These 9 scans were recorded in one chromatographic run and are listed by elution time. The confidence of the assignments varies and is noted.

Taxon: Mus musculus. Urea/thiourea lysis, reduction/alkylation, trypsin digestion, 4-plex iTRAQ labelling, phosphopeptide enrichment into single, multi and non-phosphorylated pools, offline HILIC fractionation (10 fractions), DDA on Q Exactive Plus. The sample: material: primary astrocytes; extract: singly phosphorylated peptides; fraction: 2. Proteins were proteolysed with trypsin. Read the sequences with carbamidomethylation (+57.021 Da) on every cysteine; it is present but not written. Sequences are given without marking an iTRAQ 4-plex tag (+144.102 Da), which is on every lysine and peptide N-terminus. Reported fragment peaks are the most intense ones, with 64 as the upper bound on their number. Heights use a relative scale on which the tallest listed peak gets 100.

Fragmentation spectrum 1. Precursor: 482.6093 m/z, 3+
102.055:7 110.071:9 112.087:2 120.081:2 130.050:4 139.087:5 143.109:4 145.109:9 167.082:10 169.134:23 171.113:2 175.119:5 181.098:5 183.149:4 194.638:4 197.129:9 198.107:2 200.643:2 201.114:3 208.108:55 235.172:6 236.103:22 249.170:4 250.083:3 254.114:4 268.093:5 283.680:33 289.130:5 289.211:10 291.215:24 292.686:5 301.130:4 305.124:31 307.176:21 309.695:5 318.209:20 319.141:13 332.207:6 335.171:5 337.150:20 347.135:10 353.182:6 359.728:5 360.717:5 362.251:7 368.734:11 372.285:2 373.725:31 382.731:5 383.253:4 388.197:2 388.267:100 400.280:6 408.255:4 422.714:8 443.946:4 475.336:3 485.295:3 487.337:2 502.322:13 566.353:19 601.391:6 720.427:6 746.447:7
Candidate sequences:
#1 RVPS(ph)PTPVPK [95%]
Mods: phosphorylation on S4 | Calculated mass: 1444.8047 Da | Order not fixed by the main ion series: R1-V2, S4-P7
Peak assignments: imm R-NH3 (112.087); whole tag (145.109); y2²⁺ (194.638); b2²⁺ (200.643); b3²⁺ (249.170); b4-H3PO4²⁺ (283.680); y1 (291.215); b5-H3PO4²⁺ (332.207); a2 (372.285); b6-H3PO4²⁺ (382.731); b2-NH3 (383.253); y2 (388.267); b2 (400.280); b6-H2O²⁺ (422.714); y3 (487.337); b4-H3PO4 (566.353)

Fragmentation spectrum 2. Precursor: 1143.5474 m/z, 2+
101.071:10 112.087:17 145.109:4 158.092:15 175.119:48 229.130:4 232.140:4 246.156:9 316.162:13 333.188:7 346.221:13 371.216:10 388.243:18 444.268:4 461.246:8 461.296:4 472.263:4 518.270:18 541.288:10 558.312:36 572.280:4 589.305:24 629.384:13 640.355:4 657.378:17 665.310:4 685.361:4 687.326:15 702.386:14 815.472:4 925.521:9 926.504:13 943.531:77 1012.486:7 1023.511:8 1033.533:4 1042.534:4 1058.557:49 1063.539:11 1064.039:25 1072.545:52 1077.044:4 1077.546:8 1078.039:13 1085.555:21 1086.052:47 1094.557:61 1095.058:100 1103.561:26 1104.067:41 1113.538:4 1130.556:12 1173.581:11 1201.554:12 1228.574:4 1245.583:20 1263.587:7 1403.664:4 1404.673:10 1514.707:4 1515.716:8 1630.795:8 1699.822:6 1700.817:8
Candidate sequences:
#1 SRTS(ph)VQTEDDQLIAGQSAR [95%]
Mods: phosphorylation on S4 | Calculated mass: 2285.0771 Da | Order not fixed by the main ion series: T3-S4, V5-Q6, T7-E8
Peak assignments: imm Q (101.071); imm R-NH3 (112.087); whole tag (145.109); y1-NH3 (158.092); y1 (175.119); y2-NH3 (229.130); b1 (232.140); y2 (246.156); y3-NH3 (316.162); y3 (333.188); b2-NH3 (371.216); b2 (388.243); y4 (461.246); a3 (461.296); y9²⁺ (472.263); y5 (518.270); b4-H3PO4 (558.312); y6-NH3 (572.280); y6 (589.305); b5-H3PO4 (657.378); y7-NH3 (685.361); b11-H3PO4²⁺ (687.326); y7 (702.386); y8 (815.472); y9-H2O (925.521); y9-NH3 (926.504); y9 (943.531); y10 (1058.557); precursor-H3PO4²⁺ (1094.557); precursor-H3PO4²⁺ 13C (1095.058); b9-H3PO4 (1130.556); y11 (1173.581); b10-H3PO4 (1245.583); y13 (1403.664); y14-NH3 (1514.707); y15 (1630.795); y16-H3PO4 (1699.822); y16-H3PO4 13C (1700.817)

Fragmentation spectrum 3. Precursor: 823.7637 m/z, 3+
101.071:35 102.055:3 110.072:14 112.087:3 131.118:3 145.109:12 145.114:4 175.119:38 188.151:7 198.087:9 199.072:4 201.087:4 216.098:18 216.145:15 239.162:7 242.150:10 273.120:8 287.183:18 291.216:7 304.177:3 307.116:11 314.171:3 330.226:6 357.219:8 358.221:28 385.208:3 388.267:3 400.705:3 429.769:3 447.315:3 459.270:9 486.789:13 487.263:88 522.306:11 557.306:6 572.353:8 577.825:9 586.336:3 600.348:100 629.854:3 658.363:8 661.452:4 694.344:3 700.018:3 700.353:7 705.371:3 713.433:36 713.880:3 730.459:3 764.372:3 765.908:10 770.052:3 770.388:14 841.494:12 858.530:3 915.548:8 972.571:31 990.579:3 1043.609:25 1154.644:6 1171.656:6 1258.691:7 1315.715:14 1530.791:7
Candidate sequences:
#1 AAAELLQSQGSQAGGS(ph)QTLKR [90%]
#2 AAAELLQSQGSQAGGSQT(ph)LKR [5%]
Mods: phosphorylation on S16 | Calculated mass: 2468.2628 Da | Order not fixed by the main ion series: S8-Q17, T18-L19
Peak assignments (first sequence): imm Q (101.071); imm E (102.055); imm R-NH3 (112.087); whole tag (145.109); y1 (175.119); a1 (188.151); QS-H2O internal (198.087); AE internal (201.087); QS internal (216.098); b1 (216.145); LQ internal (242.150); SQG internal (273.120); b2 (287.183); AEL internal (314.171); a3 (330.226); b3 (358.221); AAEL internal (385.208); y6-H3PO4²⁺ (429.769); y2 (447.315); a4 (459.270); y8-H3PO4²⁺ (486.789); b4 (487.263); y9-H3PO4²⁺ (522.306); a5 (572.353); y10-H3PO4²⁺ (586.336); b5 (600.348); y11-H3PO4²⁺ (629.854); y12-H3PO4²⁺ (658.363); y4 (661.452); b6 (713.433); y14-H3PO4²⁺ (765.908); b7 (841.494); y6-H3PO4 (858.530); y7-H3PO4 (915.548); y8-H3PO4 (972.571); y9-H3PO4 (1043.609); y10-H3PO4 (1171.656); y11-H3PO4 (1258.691); y12-H3PO4 (1315.715)

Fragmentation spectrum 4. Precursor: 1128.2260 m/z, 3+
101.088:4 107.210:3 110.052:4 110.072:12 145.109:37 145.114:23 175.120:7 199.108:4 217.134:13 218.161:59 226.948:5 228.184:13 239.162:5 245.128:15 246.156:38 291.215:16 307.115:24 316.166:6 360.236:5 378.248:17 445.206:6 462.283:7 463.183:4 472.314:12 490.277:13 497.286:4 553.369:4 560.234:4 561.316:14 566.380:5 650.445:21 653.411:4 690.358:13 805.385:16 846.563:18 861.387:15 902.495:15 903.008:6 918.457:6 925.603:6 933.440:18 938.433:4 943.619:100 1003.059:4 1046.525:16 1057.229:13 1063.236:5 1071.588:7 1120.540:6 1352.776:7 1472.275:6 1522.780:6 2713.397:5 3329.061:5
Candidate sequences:
#1 TPFAEDQLHTVPERS(ph)PENS(ph)PPVKSK [65%]
#2 TPFAEDQLHT(ph)VPERSPENS(ph)PPVKSK [30%]
Peak assignments (first sequence): imm H (110.072); whole tag (145.109); PF-CO internal (217.134); a1 (218.161); PF internal (245.128); b1 (246.156); y1 (291.215); PFA internal (316.166); y2-H2O (360.236); y2 (378.248); PFAE internal (445.206); a3 (462.283); FAED internal (463.183); y6²⁺ (472.314); b3 (490.277); PFAED internal (560.234); b4 (561.316); PPVK internal (566.380); y3 (650.445); PPVKS internal (653.411); b5 (690.358); b6 (805.385); y5 (846.563); y6-H2O (925.603); b7 (933.440); y6 (943.619); b8 (1046.525); y10-H3PO4 (1352.776)

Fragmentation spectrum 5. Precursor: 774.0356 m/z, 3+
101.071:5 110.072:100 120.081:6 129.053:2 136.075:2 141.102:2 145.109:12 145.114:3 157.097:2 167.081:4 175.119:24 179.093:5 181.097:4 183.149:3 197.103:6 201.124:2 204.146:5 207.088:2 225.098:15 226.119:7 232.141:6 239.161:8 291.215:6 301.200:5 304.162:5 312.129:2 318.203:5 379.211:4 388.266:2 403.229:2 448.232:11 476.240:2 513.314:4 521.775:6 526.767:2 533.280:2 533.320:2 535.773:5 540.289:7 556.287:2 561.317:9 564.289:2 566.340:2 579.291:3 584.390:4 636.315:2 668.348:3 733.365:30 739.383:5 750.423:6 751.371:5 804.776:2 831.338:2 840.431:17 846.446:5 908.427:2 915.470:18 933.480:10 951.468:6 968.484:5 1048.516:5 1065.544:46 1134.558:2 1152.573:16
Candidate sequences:
#1 SFS(ph)LGDLSHSPQTAQHVER [98%]
Mods: phosphorylation on S3 | Calculated mass: 2319.0767 Da | Order not fixed by the main ion series: S3-D6, L7-H9
Peak assignments: imm Q (101.071); imm H (110.072); imm F (120.081); whole tag (145.109); y1 (175.119); SH-CO internal (197.103); LS internal (201.124); a1 (204.146); SH-H2O internal (207.088); SH internal (225.098); PQ internal (226.119); b1 (232.141); y2 (304.162); SHS internal (312.129); b2 (379.211); y3 (403.229); b3-H3PO4 (448.232); y8-NH3²⁺ (476.240); y9²⁺ (533.280); b9-H3PO4²⁺ (535.773); y4 (540.289); b4-H3PO4 (561.317); b10-H3PO4²⁺ (579.291); y11-H2O²⁺ (636.315); y5 (668.348); b6-H3PO4 (733.365); y6 (739.383); b6 (831.338); y7 (840.431); b7-H3PO4 (846.446); b8-H3PO4 (933.480); y8-NH3 (951.468); y8 (968.484); y9-NH3 (1048.516); y9 (1065.544); y10-H2O (1134.558); y10 (1152.573)

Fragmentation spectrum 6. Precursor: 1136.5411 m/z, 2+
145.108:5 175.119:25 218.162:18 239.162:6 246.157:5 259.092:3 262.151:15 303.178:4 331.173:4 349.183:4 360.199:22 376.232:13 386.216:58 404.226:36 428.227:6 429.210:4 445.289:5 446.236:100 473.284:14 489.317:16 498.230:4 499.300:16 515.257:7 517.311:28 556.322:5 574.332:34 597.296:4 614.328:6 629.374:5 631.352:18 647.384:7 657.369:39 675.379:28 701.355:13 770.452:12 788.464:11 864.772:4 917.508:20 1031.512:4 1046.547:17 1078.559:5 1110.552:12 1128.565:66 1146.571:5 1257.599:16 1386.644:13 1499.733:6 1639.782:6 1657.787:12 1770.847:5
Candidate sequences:
#1 TGTLGTLEEPTGTASVS(ph)PSSR [98%]
Mods: phosphorylation on S17 | Calculated mass: 2271.0753 Da | Order not fixed by the main ion series: P10-S17
Peak assignments: whole tag (145.108); y1 (175.119); a1 (218.162); b1 (246.157); EE internal (259.092); y2 (262.151); b2 (303.178); y3-H2O (331.173); y3 (349.183); a3 (376.232); b3-H2O (386.216); b3 (404.226); y4-H2O (428.227); y4-NH3 (429.210); y4 (446.236); a4 (489.317); b4-H2O (499.300); y5-H3PO4 (515.257); b4 (517.311); b5-H2O (556.322); b5 (574.332); y6-H3PO4 (614.328); a6 (647.384); b6-H2O (657.369); b6 (675.379); y7-H3PO4 (701.355); b7-H2O (770.452); b7 (788.464); b8 (917.508); y11-H3PO4 (1031.512); b9 (1046.547); y12-H3PO4 (1128.565); y13-H3PO4 (1257.599); y14-H3PO4 (1386.644); y15-H3PO4 (1499.733)

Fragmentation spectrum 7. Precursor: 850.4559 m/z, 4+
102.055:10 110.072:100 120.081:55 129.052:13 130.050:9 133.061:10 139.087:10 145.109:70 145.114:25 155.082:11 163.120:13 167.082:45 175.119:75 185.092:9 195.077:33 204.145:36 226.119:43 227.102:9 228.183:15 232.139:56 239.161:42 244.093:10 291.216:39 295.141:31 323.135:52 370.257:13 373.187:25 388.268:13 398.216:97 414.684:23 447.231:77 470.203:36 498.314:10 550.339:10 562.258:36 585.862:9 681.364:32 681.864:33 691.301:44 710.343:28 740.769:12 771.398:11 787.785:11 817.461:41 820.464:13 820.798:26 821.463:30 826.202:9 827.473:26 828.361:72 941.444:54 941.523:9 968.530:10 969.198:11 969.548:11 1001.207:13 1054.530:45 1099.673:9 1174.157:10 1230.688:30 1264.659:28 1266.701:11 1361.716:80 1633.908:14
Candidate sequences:
#1 SPS(ph)PQFAPQKLTDKPPLLIHEDNSAR [95%]
Mods: phosphorylation on S3 | Calculated mass: 3397.7761 Da | Order not fixed by the main ion series: P2-S3, P4-A7, P8-D13, P16-L17, N23-A25
Peak assignments: imm E (102.055); imm H (110.072); imm F (120.081); whole tag (145.109); y1 (175.119); a1 (204.145); PQ internal (226.119); b1 (232.139); KP internal (370.257); PQF internal (373.187); b3-H3PO4 (398.216); y7²⁺ (414.684); y4 (447.231); PQK internal (498.314); y5 (562.258); y12²⁺ (681.364); y12²⁺ 13C (681.864); y6 (691.301); b10-NH3²⁺ (710.343); y13²⁺ (817.461); y19³⁺ (820.798); PQKLTD internal (827.473); y7 (828.361); y8 (941.444); y23³⁺ (968.530); y9 (1054.530); y19²⁺ (1230.688); y11 (1264.659); y12 (1361.716); y13 (1633.908)

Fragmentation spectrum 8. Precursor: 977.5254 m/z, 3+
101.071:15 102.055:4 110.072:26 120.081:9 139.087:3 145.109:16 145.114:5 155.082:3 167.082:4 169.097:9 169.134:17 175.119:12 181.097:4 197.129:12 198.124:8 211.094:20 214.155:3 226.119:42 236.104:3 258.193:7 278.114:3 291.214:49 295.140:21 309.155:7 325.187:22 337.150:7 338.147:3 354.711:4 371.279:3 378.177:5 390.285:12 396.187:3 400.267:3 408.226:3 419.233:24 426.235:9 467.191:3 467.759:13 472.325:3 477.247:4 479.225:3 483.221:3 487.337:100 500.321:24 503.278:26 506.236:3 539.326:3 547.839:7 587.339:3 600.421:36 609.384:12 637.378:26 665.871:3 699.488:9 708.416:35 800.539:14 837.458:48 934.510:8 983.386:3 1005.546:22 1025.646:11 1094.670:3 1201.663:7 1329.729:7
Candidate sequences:
#1 LLEHAEPAPVQPQPSS(ph)PQTVLPVK [95%]
#2 LLEHAEPAPVQPQPS(ph)SPQTVLPVK [5%]
Mods: phosphorylation on S16 | Calculated mass: 2929.5558 Da | Order not fixed by the main ion series: P9-V10, P12-S16, P17-Q18
Peak assignments (first sequence): imm Q (101.071); imm E (102.055); imm H (110.072); whole tag (145.109); PA internal (169.097); PV-CO internal (169.134); PV internal (197.129); QP-CO internal (198.124); QP internal (226.119); b1 (258.193); y1 (291.214); PVQ internal (325.187); EHA internal (338.147); b5²⁺ (354.711); b2 (371.279); y2 (390.285); b6²⁺ (419.233); PQTV internal (426.235); EHAE internal (467.191); b7²⁺ (467.759); a3 (472.325); y3 (487.337); b3 (500.321); b8²⁺ (503.278); y9-H3PO4²⁺ (547.839); y4 (600.421); a4 (609.384); b4 (637.378); y5 (699.488); b5 (708.416); y6 (800.539); b6 (837.458); b7 (934.510); b8 (1005.546); y8 (1025.646); y9-H3PO4 (1094.670); b10 (1201.663); b11 (1329.729)

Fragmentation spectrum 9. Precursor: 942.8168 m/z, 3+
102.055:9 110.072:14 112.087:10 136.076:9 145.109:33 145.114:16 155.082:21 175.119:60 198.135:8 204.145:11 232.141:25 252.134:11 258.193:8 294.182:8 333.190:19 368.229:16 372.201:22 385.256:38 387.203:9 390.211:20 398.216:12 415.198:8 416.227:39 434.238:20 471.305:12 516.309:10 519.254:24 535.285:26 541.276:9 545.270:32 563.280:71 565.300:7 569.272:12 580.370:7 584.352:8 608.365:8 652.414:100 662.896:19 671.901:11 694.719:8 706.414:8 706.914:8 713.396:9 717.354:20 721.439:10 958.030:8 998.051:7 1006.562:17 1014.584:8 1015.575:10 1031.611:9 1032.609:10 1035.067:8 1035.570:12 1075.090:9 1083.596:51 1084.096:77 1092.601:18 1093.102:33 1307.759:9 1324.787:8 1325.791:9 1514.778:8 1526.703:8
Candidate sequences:
#1 STTEPGPPGYSVSPPVPGRS(ph)PGLPIR [99%]
Mods: phosphorylation on S20 | Calculated mass: 2825.4235 Da | Order not fixed by the main ion series: P5-G6, P7-V16, P17-S20, P21-L23, P24-I25
Peak assignments: imm E (102.055); imm R-NH3 (112.087); imm Y (136.076); whole tag (145.109); PG internal (155.082); y1 (175.119); a1 (204.145); b1 (232.141); PGP internal (252.134); PPV internal (294.182); b2 (333.190); y3-NH3 (368.229); y3 (385.256); PPGY internal (415.198); b3-H2O (416.227); b3 (434.238); y10-H3PO4²⁺ (516.309); a4 (535.285); b4-H2O (545.270); b4 (563.280); y10²⁺ (565.300); PGPPGY internal (569.272); y6 (652.414); y13-H3PO4²⁺ (662.896); y14-H3PO4²⁺ (706.414); y14-H3PO4²⁺ 13C (706.914); b6 (717.354); y7-H3PO4 (721.439); y19-H3PO4²⁺ (958.030); y20-H3PO4²⁺ (1006.562); y10-H3PO4 (1031.611); y10-H3PO4 13C (1032.609); y21-H3PO4²⁺ (1035.067); y21-H3PO4²⁺ 13C (1035.570); y22-H3PO4²⁺ (1083.596); y22-H3PO4²⁺ 13C (1084.096); y13-H3PO4 (1324.787); y13-H3PO4 13C (1325.791)